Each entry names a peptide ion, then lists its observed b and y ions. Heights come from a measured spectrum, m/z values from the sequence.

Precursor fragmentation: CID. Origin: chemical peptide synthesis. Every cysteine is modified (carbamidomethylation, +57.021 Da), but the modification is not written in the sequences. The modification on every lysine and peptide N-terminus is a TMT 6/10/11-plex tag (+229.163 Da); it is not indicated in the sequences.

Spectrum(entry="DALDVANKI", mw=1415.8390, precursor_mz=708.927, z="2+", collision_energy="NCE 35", ms2=[(345.197,17,"b1"),(416.234,14,"b2"),(489.360,7,"y2"),(501.313,4,"y7^2+"),(529.318,14,"b3"),(603.403,12,"y3"),(643.379,39,"b8^2+"),(644.345,100,"b4"),(674.440,22,"y4"),(743.414,16,"b5"),(773.508,63,"y5"),(814.451,11,"b6"),(888.535,21,"y6"),(928.494,6,"b7"),(1001.619,10,"y7"),(1072.656,15,"y8")])

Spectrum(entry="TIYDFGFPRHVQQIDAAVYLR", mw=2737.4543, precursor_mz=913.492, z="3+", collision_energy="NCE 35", ms2=[(288.203,1,"y2"),(331.218,3,"b1"),(444.302,4,"b2"),(451.266,1,"y3"),(524.793,1,"y9^2+"),(550.335,2,"y4"),(607.365,4,"b3"),(621.372,1,"y5"),(638.356,2,"y11^2+"),(663.856,5,"b9^2+"),(692.409,31,"y6"),(706.886,8,"y12^2+"),(722.392,47,"b4"),(732.385,5,"b10^2+"),(781.919,7,"b11^2+"),(784.936,4,"y13^2+"),(807.436,3,"y7"),(833.463,10,"y14^2+"),(845.949,4,"b12^2+"),(869.461,7,"b5"),(906.997,2,"y15^2+"),(920.520,2,"y8"),(926.482,3,"b6"),(935.508,2,"y16^2+"),(966.520,3,"b14^2+"),(1009.042,100,"y17^2+"),(1024.034,51,"b15^2+"),(1048.579,4,"y9"),(1059.552,5,"b16^2+"),(1066.555,5,"y18^2+"),(1073.551,8,"b7"),(1095.071,7,"b17^2+"),(1144.605,7,"b18^2+"),(1148.087,9,"y19^2+"),(1170.603,2,"b8"),(1176.637,4,"y10"),(1204.629,9,"y20^2+"),(1226.137,7,"b19^2+"),(1275.706,8,"y11"),(1282.679,14,"b20^2+"),(1326.704,4,"b9"),(1412.765,4,"y12")])

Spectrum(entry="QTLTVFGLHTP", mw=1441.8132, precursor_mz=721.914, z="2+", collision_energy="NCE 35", ms2=[(336.179,2,"y6^2+"),(613.858,31,"b9^2+"),(664.382,100,"b10^2+"),(673.408,2,"b4"),(772.477,2,"b5"),(919.545,2,"b6"),(976.567,4,"b7"),(1089.651,13,"b8")])

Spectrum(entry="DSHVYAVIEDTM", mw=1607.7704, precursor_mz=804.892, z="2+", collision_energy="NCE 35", ms2=[(251.106,1,"y2"),(345.197,5,"b1"),(366.133,2,"y3"),(432.229,2,"b2"),(451.732,87,"b6^2+"),(495.176,5,"y4"),(501.266,88,"b7^2+"),(557.808,37,"b8^2+"),(569.288,17,"b3"),(608.260,21,"y5"),(622.330,36,"b9^2+"),(668.357,35,"b4"),(679.843,100,"b10^2+"),(707.328,8,"y6"),(730.367,61,"b11^2+"),(778.365,5,"y7"),(831.420,23,"b5"),(902.457,36,"b6"),(941.428,9,"y8"),(1001.525,91,"b7"),(1040.497,1,"y9"),(1114.609,46,"b8"),(1243.652,8,"b9"),(1264.588,3,"y11"),(1358.679,2,"b10")])

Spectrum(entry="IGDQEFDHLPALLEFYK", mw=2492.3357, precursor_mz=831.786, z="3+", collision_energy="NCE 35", ms2=[(343.254,1,"b1"),(376.276,10,"y1"),(400.276,1,"b2"),(515.303,12,"b3"),(539.339,25,"y2"),(586.283,74,"b8^2+"),(605.358,14,"y8^2+"),(643.361,100,"b4"),(661.900,6,"y9^2+"),(686.407,30,"y3"),(691.351,4,"b10^2+"),(726.870,28,"b11^2+"),(730.429,6,"y10^2+"),(772.404,7,"b5"),(783.412,39,"b12^2+"),(815.450,30,"y4"),(839.954,10,"b13^2+"),(861.477,2,"y12^2+"),(904.475,43,"b14^2+"),(919.472,4,"b6"),(928.534,23,"y5"),(978.009,26,"b15^2+"),(990.027,6,"y14^2+"),(1034.499,28,"b7"),(1041.618,7,"y6"),(1059.541,12,"b16^2+"),(1076.052,1,"y16^2+"),(1112.655,3,"y7"),(1171.558,9,"b8"),(1209.708,80,"y8"),(1284.642,20,"b9"),(1322.792,3,"y9")])

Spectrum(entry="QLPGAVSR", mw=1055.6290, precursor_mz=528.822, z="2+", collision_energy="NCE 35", ms2=[(175.119,16,"y1"),(245.143,12,"y5^2+"),(262.151,3,"y2"),(358.229,73,"b1"),(361.219,2,"y3"),(432.257,3,"y4"),(471.313,75,"b2"),(489.278,7,"y5"),(568.366,5,"b3"),(586.331,100,"y6"),(625.387,14,"b4"),(696.424,46,"b5"),(699.415,53,"y7"),(795.493,38,"b6"),(882.525,27,"b7")])

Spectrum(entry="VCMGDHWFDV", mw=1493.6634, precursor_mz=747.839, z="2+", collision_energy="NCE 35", ms2=[(329.239,1,"b1"),(465.212,40,"b6^2+"),(489.269,1,"b2"),(558.252,54,"b7^2+"),(566.261,3,"y4"),(620.310,2,"b3"),(631.786,45,"b8^2+"),(677.331,2,"b4"),(689.299,100,"b9^2+"),(703.320,5,"y5"),(792.358,19,"b5"),(929.417,32,"b6"),(1115.496,2,"b7")])

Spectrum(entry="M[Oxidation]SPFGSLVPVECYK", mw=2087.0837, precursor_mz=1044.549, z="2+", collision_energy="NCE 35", ms2=[(376.276,4,"y1"),(377.206,3,"b1"),(464.238,4,"b2"),(539.339,3,"y2"),(699.370,14,"y3"),(708.359,3,"b4"),(764.408,1,"y11^2+"),(765.380,3,"b5"),(828.412,10,"y4"),(852.412,4,"b6"),(927.481,2,"y5"),(965.496,18,"b7"),(1024.533,100,"y6"),(1064.565,28,"b8"),(1123.602,15,"y7"),(1236.686,7,"y8"),(1260.686,3,"b10"),(1323.718,5,"y9"),(1380.740,5,"y10"),(1389.729,4,"b11"),(1624.861,14,"y12"),(1711.893,7,"y13"),(1712.823,5,"b13")])

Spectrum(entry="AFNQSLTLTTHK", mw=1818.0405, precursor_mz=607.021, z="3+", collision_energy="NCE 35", ms2=[(257.171,24,"y2^2+"),(301.207,8,"b1"),(307.695,8,"y3^2+"),(358.219,16,"y4^2+"),(376.276,100,"y1"),(414.761,8,"y5^2+"),(448.276,8,"b2"),(465.285,12,"y6^2+"),(513.335,72,"y2"),(521.827,16,"y7^2+"),(562.319,56,"b3"),(565.343,12,"y8^2+"),(614.382,32,"y3"),(686.393,4,"y10^2+"),(690.377,32,"b4"),(715.430,80,"y4"),(722.393,12,"b11^2+"),(759.927,12,"y11^2+"),(777.409,28,"b5"),(828.514,20,"y5"),(890.493,20,"b6"),(929.562,12,"y6"),(991.541,16,"b7"),(1104.625,8,"b8"),(1205.673,4,"b9")])

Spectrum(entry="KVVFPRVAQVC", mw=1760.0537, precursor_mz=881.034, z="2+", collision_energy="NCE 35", ms2=[(278.117,2,"y2"),(415.221,1,"y7^2+"),(477.213,1,"y4"),(515.347,2,"b5^2+"),(576.281,2,"y5"),(587.428,58,"b1"),(593.397,13,"b6^2+"),(642.931,6,"b7^2+"),(678.450,22,"b8^2+"),(686.497,39,"b2"),(732.382,5,"y6"),(742.479,100,"b9^2+"),(785.565,44,"b3"),(792.013,67,"b10^2+"),(829.435,41,"y7"),(932.633,48,"b4"),(976.503,35,"y8"),(1029.686,11,"b5"),(1075.572,36,"y9"),(1174.640,54,"y10"),(1185.787,3,"b6"),(1284.856,1,"b7"),(1355.893,3,"b8"),(1483.951,3,"b9")])

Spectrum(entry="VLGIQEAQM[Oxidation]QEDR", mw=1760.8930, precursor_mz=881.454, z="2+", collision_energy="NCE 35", ms2=[(329.239,100,"b1"),(442.323,50,"b2"),(499.344,50,"b3"),(612.428,100,"b4"),(740.487,50,"b5"),(869.529,50,"b6"),(940.567,50,"b7"),(1068.625,50,"b8"),(1150.479,50,"y9"),(1320.585,50,"y11"),(1433.669,50,"y12"),(1587.789,50,"b12")])

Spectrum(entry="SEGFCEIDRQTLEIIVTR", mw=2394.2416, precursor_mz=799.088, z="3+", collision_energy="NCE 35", ms2=[(276.167,1,"y2"),(317.202,2,"b1"),(375.235,5,"y3"),(446.245,10,"b2"),(488.319,7,"y4"),(503.266,5,"b3"),(536.822,1,"y9^2+"),(601.403,23,"y5"),(614.872,100,"y10^2+"),(650.335,12,"b4"),(662.314,18,"b9^2+"),(672.386,2,"y11^2+"),(726.343,6,"b10^2+"),(728.928,36,"y12^2+"),(730.446,13,"y6"),(810.365,5,"b5"),(833.409,6,"b12^2+"),(843.530,8,"y7"),(873.464,4,"y14^2+"),(897.930,68,"b13^2+"),(939.408,30,"b6"),(944.578,13,"y8"),(946.999,7,"y15^2+"),(954.472,28,"b14^2+"),(975.509,29,"y16^2+"),(1011.014,39,"b15^2+"),(1040.031,5,"y17^2+"),(1052.492,7,"b7"),(1060.548,20,"b16^2+"),(1072.636,12,"y9"),(1111.072,15,"b17^2+"),(1167.519,38,"b8"),(1228.737,2,"y10")])